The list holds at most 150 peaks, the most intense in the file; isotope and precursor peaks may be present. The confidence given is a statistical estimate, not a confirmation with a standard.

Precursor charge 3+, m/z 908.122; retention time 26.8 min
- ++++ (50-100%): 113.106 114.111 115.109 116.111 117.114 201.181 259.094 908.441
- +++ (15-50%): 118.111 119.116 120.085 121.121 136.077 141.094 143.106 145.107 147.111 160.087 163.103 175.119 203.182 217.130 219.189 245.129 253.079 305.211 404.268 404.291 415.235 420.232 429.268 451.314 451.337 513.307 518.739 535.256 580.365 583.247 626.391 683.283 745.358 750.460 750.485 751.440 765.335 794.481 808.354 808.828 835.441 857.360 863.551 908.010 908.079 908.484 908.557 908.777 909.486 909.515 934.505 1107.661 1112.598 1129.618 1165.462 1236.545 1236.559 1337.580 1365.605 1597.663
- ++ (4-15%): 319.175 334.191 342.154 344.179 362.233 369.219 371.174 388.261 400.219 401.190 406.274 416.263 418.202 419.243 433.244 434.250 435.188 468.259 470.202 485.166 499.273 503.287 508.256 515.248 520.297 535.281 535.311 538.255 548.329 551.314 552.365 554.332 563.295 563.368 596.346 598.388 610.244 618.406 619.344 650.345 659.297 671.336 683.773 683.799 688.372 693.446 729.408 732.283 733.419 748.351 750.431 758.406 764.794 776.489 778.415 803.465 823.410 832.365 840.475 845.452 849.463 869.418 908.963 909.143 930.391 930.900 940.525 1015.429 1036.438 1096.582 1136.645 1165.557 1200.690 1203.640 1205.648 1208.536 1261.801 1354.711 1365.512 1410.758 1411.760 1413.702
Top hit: [iTRAQ8plex]-DDDRDDEAEYSPFLGIEK[iTRAQ8plex]
Assignment confidence: confident
Chemical formula: C104[13C]14H180N28[15N]2O43; Calculated mass: 2721.3231 Da; Matched intensity: 32%; Bond coverage: 12 of 17; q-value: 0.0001; Measured neutral mass: 2721.344 Da
Peak assignments: {"113.106": "tag reporter", "114.111": "tag reporter", "115.109": "tag reporter", "116.111": "tag reporter", "117.114": "tag reporter", "118.111": "tag reporter", "119.116": "tag reporter", "121.121": "tag reporter", "136.077": "imm Y", "305.211": "intact tag", "420.232": "b1", "451.314": "y1", "535.256": "b2", "554.332": "y7^2", "580.365": "y2", "583.247": "b7^2", "610.244": "b8-NH3^2", "683.283": "b9^2", "693.446": "y3", "733.419": "y4-NH3", "750.460": "y4", "835.441": "y12-NH3^2", "863.551": "y5", "930.391": "b13^2", "930.900": "b13^2+i", "1015.429": "b15^2", "1036.438": "b6", "1107.661": "y7", "1165.462": "b7", "1236.545": "b8", "1597.663": "b11-H2O"}

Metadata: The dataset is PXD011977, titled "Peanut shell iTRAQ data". Derived from Arachis hypogaea. Sample conditions: run type: fraction series; material: shell; extract: high-pH reversed-phase peptide fraction; itraq channels: mixed treatment conditions. Digestion enzyme: trypsin. For these measurements the instrument was TripleTOF 5600.